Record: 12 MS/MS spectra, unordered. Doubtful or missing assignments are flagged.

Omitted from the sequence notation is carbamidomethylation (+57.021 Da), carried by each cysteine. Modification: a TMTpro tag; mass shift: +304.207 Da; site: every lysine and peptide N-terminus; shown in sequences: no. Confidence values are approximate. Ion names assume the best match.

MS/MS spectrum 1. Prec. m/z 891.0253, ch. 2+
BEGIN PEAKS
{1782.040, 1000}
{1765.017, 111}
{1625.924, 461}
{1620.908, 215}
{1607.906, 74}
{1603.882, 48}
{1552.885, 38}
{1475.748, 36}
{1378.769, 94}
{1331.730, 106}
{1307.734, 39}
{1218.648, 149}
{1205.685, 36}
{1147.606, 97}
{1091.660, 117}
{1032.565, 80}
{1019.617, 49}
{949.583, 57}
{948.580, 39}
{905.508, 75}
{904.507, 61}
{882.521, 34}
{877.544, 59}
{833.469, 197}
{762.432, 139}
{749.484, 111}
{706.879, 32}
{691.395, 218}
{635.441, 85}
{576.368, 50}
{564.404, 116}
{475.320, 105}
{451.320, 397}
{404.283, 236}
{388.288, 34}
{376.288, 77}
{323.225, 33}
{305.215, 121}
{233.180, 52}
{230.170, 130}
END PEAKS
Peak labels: [(451.32, "y1"), (564.40, "y2"), (635.44, "y3"), (749.48, "y4"), (877.54, "y5"), (948.58, "y6"), (1019.62, "y7"), (1205.69, "y9"), (404.28, "b1"), (475.32, "b2"), (576.37, "b3"), (691.40, "b4"), (762.43, "b5"), (833.47, "b6"), (904.51, "b7"), (1032.57, "b8"), (376.29, "a1"), (305.22, "whole tag")]
Top candidate: VATN(deam)AAAQNAIK, 0.99
Mods: deamidation on N4
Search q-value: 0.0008
Precursor neutral mass: 1780.036 Da

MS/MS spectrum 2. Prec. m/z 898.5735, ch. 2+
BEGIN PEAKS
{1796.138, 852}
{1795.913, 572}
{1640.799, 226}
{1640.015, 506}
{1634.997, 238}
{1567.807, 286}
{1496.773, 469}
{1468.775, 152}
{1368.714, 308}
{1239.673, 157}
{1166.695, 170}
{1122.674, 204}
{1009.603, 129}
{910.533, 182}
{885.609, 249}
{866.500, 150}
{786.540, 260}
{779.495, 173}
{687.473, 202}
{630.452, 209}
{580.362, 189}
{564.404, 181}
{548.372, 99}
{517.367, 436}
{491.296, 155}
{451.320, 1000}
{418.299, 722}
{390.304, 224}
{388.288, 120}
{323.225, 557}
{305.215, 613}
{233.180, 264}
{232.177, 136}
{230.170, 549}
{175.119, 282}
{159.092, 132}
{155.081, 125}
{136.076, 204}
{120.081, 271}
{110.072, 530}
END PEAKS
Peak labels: [(451.32, "y1"), (564.40, "y2"), (779.50, "y4"), (910.53, "y5"), (1009.60, "y6"), (418.30, "b1"), (517.37, "b2"), (630.45, "b3"), (687.47, "b4"), (786.54, "b5"), (885.61, "b6"), (390.30, "a1"), (305.22, "whole tag")]
Top candidate: IVLGVVMNTIK picked at isotope +1, 0.99
Mods: only the fixed ones
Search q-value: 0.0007
Precursor neutral mass: 1795.132 Da (M+1 peak)

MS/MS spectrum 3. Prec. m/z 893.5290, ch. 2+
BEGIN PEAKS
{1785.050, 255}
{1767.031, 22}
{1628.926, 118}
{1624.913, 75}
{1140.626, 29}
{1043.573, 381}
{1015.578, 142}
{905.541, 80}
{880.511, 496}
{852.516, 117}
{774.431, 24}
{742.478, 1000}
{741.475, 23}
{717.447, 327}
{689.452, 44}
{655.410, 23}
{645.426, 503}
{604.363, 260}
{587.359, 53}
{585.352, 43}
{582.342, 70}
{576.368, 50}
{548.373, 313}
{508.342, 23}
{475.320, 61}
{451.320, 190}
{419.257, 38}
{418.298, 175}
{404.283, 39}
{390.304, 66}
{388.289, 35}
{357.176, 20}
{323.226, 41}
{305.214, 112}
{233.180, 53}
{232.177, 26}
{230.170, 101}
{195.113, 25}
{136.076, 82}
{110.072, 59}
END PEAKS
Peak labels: [(451.32, "y1"), (548.37, "y2"), (645.43, "y3"), (742.48, "y4"), (905.54, "y5"), (418.30, "b1"), (475.32, "b2"), (604.36, "b3"), (717.45, "b4"), (880.51, "b5"), (1043.57, "b6"), (1140.63, "b7"), (390.30, "a1"), (576.37, "a3"), (689.45, "a4"), (852.52, "a5"), (1015.58, "a6"), (1785.05, "precursor"), (195.11, "int PP"), (136.08, "imm(Y)"), (305.21, "whole tag")]
Top candidate: LGELYYPPPK picked at isotope +1, 0.99
Mods: only the fixed ones
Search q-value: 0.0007
Precursor neutral mass: 1785.043 Da (M+1 peak)

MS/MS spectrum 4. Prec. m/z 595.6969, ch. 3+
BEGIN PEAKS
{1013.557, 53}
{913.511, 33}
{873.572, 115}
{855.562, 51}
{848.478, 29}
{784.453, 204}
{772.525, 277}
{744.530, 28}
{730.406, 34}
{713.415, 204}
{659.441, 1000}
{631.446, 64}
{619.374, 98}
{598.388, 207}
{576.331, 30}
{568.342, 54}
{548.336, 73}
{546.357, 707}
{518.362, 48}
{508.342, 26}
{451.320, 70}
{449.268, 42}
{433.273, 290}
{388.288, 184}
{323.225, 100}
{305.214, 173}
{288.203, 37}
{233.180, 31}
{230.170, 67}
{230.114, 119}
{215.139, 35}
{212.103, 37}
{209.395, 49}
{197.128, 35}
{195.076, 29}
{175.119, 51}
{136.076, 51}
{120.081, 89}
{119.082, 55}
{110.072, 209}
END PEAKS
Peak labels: [(598.39, "y2"), (713.42, "y3"), (784.45, "y4"), (1013.56, "y6"), (433.27, "b1"), (546.36, "b2"), (659.44, "b3"), (772.53, "b4"), (873.57, "b5"), (855.56, "b5-18"), (518.36, "a2"), (631.45, "a3"), (744.53, "a4"), (197.13, "int IT-18"), (212.10, "int TQ-18"), (215.14, "int IT"), (230.11, "int TQ"), (548.34, "int DK"), (619.37, "int ADK"), (120.08, "imm(F)"), (305.21, "whole tag")]
Top candidate: QLLITQADKF, 0.99
Mods: only the fixed ones
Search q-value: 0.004
Precursor neutral mass: 1784.069 Da

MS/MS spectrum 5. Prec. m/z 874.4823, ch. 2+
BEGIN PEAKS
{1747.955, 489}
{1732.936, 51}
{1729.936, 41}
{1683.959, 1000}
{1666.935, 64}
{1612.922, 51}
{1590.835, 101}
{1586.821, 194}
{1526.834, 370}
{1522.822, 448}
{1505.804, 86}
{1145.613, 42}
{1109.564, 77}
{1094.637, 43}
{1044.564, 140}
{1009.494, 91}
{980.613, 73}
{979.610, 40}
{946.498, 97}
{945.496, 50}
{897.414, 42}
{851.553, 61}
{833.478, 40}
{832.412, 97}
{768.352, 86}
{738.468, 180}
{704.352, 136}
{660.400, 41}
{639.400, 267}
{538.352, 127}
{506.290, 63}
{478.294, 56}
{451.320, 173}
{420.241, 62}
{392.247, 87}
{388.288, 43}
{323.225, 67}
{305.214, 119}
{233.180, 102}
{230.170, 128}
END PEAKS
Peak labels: [(451.32, "y1"), (538.35, "y2"), (639.40, "y3"), (738.47, "y4"), (851.55, "y5"), (979.61, "y6"), (1094.64, "y7"), (392.25, "b1"), (506.29, "b2"), (768.35, "b4"), (1009.49, "b6"), (704.35, "b4-64"), (832.41, "b5-64"), (945.50, "b6-64"), (1044.56, "b7-64"), (1145.61, "b8-64"), (478.29, "a2"), (305.21, "whole tag"), (946.50, "b6-64 M+1"), (980.61, "y6 M+1")]
Top candidate: SNM(ox)DQIVTSK picked at isotope +1, 0.99
Mods: oxidation on M3
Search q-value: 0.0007
Precursor neutral mass: 1746.950 Da (M+1 peak)

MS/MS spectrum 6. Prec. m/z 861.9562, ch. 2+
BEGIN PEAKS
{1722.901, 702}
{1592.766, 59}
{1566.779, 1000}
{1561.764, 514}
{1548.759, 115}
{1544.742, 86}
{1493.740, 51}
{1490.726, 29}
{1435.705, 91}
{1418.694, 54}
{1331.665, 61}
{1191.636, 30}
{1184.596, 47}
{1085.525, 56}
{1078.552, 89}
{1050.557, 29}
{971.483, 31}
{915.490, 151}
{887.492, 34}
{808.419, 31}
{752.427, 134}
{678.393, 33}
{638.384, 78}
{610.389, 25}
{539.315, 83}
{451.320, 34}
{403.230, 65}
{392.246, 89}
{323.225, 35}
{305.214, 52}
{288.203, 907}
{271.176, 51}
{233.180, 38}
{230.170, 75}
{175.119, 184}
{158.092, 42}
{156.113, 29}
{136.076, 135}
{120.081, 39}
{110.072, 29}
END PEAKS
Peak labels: [(175.12, "y1"), (288.20, "y2"), (403.23, "y3"), (808.42, "y6"), (971.48, "y7"), (1085.53, "y8"), (1184.60, "y9"), (1331.67, "y10"), (392.25, "b1"), (539.32, "b2"), (638.38, "b3"), (752.43, "b4"), (915.49, "b5"), (1078.55, "b6"), (1191.64, "b7"), (1435.71, "b9"), (158.09, "y1-17"), (271.18, "y2-17"), (610.39, "a3"), (887.49, "a5"), (1050.56, "a6"), (1722.90, "precursor"), (120.08, "imm(F)"), (136.08, "imm(Y)"), (305.21, "whole tag")]
Top candidate: SFVNYYLEDLR, 0.99
Mods: only the fixed ones
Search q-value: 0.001
Precursor neutral mass: 1721.898 Da

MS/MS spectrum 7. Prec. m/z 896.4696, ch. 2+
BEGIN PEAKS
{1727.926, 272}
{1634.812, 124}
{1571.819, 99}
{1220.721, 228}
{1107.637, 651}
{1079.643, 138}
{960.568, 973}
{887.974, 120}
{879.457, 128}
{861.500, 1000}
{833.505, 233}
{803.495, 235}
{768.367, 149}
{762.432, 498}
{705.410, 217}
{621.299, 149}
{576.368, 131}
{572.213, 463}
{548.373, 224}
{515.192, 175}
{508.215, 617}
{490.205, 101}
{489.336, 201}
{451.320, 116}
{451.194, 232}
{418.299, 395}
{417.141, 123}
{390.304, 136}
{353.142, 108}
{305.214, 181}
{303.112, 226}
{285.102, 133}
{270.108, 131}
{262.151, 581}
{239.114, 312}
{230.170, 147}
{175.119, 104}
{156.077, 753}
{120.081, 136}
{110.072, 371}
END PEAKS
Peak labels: [(156.08, "y1"), (303.11, "y2"), (515.19, "y4"), (572.21, "y5"), (418.30, "b1"), (489.34, "b2"), (576.37, "b3"), (705.41, "b4"), (762.43, "b5"), (861.50, "b6"), (960.57, "b7"), (1107.64, "b8"), (1220.72, "b9"), (239.11, "y2-64"), (285.10, "y2-18"), (451.19, "y4-64"), (508.22, "y5-64"), (621.30, "y6-64"), (768.37, "y7-64"), (390.30, "a1"), (548.37, "a3"), (833.51, "a6"), (1079.64, "a8"), (270.11, "int GPD"), (417.14, "int GPDM(ox)"), (110.07, "imm(H)"), (120.08, "imm(F)"), (305.21, "whole tag")]
Top candidate: LASEGVVFIGPDM(ox)H, 0.99
Mods: oxidation on M13
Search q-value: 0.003
Precursor neutral mass: 1790.925 Da

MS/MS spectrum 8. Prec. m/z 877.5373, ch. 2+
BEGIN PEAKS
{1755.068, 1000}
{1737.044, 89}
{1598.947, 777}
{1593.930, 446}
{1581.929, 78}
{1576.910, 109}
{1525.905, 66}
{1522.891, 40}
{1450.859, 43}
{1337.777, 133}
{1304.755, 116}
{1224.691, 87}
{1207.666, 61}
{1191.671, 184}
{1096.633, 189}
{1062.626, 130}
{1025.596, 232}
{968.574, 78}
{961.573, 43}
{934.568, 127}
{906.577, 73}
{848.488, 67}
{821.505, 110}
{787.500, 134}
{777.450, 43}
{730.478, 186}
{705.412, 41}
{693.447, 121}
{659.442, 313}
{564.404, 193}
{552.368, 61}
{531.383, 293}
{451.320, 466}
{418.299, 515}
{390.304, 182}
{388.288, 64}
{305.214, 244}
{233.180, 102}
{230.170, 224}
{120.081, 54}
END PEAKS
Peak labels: [(451.32, "y1"), (552.37, "y2"), (906.58, "y5"), (705.41, "b4"), (305.21, "whole tag")]
Top candidate: ASELAALIQTK picked at isotope +1, 0.30 / LQLENRMLK picked at isotope +1, 0.20 / none of these, 0.50
More than one sequence is compatible with the scan.
Precursor neutral mass: 1753.060 Da (M+1 peak)

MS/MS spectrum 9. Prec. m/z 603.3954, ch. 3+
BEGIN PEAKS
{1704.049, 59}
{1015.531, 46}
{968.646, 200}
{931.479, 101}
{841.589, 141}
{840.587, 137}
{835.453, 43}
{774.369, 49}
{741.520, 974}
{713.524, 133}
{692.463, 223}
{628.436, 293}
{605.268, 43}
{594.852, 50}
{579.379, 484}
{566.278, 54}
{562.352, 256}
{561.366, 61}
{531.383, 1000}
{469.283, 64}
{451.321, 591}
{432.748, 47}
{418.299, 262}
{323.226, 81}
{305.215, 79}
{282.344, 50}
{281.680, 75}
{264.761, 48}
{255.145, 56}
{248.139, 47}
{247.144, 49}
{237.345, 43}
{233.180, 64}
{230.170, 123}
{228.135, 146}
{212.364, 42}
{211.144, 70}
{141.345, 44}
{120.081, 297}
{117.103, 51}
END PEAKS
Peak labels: [(451.32, "y1"), (579.38, "y2"), (692.46, "y3"), (418.30, "b1"), (531.38, "b2"), (628.44, "b3"), (741.52, "b4"), (840.59, "b5"), (968.65, "b6"), (561.37, "y2-18"), (562.35, "y2-17"), (281.68, "y2-17^2"), (713.52, "a4"), (211.14, "int LP"), (228.14, "int VQ"), (120.08, "imm(F)"), (305.22, "whole tag"), (841.59, "b5 M+1")]
Top candidate: LLPIVQFLQK picked at isotope +1, 0.99
Mods: only the fixed ones
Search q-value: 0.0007
Precursor neutral mass: 1807.164 Da (M+1 peak)

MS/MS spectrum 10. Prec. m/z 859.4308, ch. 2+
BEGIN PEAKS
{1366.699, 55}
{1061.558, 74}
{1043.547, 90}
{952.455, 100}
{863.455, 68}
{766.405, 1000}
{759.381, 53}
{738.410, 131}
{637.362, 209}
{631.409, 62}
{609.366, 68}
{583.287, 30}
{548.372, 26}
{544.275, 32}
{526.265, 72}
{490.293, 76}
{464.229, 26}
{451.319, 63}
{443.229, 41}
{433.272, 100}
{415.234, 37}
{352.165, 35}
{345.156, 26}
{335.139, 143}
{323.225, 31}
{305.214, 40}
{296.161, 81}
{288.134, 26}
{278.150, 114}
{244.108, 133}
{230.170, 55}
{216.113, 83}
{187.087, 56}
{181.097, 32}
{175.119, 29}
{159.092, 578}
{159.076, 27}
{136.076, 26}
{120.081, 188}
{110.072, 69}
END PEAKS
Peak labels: [(352.17, "y2"), (952.46, "y8"), (433.27, "b1"), (490.29, "b2"), (637.36, "b3"), (766.41, "b4"), (863.46, "b5"), (1061.56, "b7"), (1366.70, "b10"), (1043.55, "b7-18"), (609.37, "a3"), (738.41, "a4"), (159.08, "int TG"), (216.11, "int GW-28"), (244.11, "int GW"), (278.15, "int PPT-18"), (296.16, "int PPT"), (345.16, "int TGW"), (443.23, "int PPTF"), (544.28, "int PPTFT"), (120.08, "imm(F)"), (159.09, "imm(W)"), (305.21, "whole tag")]
Top candidate: QGFEPPTFTGWF, 0.99
Mods: only the fixed ones
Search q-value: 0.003
Precursor neutral mass: 1716.847 Da

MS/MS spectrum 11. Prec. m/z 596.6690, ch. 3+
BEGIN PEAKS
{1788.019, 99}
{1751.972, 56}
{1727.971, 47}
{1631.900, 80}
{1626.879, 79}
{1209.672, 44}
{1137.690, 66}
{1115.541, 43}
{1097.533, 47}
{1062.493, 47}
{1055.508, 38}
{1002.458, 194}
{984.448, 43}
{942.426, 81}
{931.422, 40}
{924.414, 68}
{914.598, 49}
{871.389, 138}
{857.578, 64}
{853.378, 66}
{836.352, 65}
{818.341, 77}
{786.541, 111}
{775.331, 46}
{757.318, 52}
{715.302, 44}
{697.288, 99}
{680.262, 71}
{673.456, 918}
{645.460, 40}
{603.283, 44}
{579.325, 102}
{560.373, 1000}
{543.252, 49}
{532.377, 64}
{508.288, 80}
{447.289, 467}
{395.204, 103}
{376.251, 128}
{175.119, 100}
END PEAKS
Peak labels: [(175.12, "y1"), (395.20, "y3"), (508.29, "y4"), (579.33, "y5"), (775.33, "y7"), (931.42, "y9"), (1002.46, "y10"), (1115.54, "y11"), (376.25, "b1"), (447.29, "b2"), (560.37, "b3"), (673.46, "b4"), (786.54, "b5"), (857.58, "b6"), (914.60, "b7"), (1209.67, "b10"), (757.32, "y7-18"), (984.45, "y10-18"), (1097.53, "y11-18"), (532.38, "a3"), (645.46, "a4")]
Top candidate: AALLLAGVGDALGYR + an aluminium ion in place of three protons (+23.958 Da) (site open), 0.90
Precursor neutral mass: 1786.985 Da

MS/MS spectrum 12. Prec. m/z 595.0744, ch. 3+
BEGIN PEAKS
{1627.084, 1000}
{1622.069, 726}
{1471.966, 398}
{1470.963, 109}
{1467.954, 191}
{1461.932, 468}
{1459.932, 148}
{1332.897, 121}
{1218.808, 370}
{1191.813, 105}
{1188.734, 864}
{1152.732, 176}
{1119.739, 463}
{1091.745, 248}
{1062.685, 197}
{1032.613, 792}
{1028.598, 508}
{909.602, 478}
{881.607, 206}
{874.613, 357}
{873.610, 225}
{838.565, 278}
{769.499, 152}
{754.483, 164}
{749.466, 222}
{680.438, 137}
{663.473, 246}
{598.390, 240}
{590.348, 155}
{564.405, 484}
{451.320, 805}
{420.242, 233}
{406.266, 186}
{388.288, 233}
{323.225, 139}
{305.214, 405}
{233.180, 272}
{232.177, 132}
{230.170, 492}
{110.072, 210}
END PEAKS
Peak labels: [(451.32, "y1"), (564.41, "y2"), (663.47, "y3"), (873.61, "y5"), (406.27, "b1"), (838.57, "b2"), (909.60, "b3"), (1119.74, "b5"), (1218.81, "b6"), (881.61, "a3"), (1091.75, "a5"), (305.21, "whole tag"), (874.61, "y5 M+1")]
Top candidate: TKAPLVLK picked at isotope +1, 0.99
Mods: only the fixed ones
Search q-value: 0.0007
Precursor neutral mass: 1782.201 Da (M+1 peak)

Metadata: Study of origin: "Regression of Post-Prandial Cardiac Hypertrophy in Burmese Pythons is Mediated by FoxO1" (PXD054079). Species: Python bivittatus. Proteins were proteolysed with trypsin. Source instrument: Q Exactive HF-X. Note that fragments of known charge are reported as if singly charged.